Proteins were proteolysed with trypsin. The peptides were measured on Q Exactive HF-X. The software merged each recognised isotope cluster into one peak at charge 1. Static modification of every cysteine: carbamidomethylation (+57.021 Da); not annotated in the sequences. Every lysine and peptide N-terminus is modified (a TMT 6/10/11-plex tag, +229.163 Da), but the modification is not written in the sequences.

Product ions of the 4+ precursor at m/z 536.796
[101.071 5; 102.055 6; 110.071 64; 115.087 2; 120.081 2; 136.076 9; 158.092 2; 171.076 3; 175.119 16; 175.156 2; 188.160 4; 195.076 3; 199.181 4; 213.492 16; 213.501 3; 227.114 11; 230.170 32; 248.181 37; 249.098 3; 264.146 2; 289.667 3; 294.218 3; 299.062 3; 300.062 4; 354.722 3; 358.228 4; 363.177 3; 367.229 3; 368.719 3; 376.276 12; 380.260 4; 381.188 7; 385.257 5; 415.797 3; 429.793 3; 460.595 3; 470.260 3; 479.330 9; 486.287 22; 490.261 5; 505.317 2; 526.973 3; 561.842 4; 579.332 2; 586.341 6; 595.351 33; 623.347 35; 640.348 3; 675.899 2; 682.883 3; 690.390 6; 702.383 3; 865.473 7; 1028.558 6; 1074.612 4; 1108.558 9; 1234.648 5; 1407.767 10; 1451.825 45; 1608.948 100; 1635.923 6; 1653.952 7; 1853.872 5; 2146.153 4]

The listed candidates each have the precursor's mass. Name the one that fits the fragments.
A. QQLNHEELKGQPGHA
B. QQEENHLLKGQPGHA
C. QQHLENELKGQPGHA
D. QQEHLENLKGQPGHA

Which one? C, QQHLENELKGQPGHA.

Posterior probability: 0.99
What each peak is:
ion	m/z
imm. Q	101.071
imm. E	102.055
imm. H	110.071
y2	227.114
whole tag	230.170
b1	358.228
y4-H2O	363.177
b4^2+	368.719
y4	381.188
b2	486.287
b6^2+	490.261
b9^3+	526.973
a3	595.351
b3	623.347
y10^2+	640.348
b5	865.473
b7	1108.558
b10	1635.923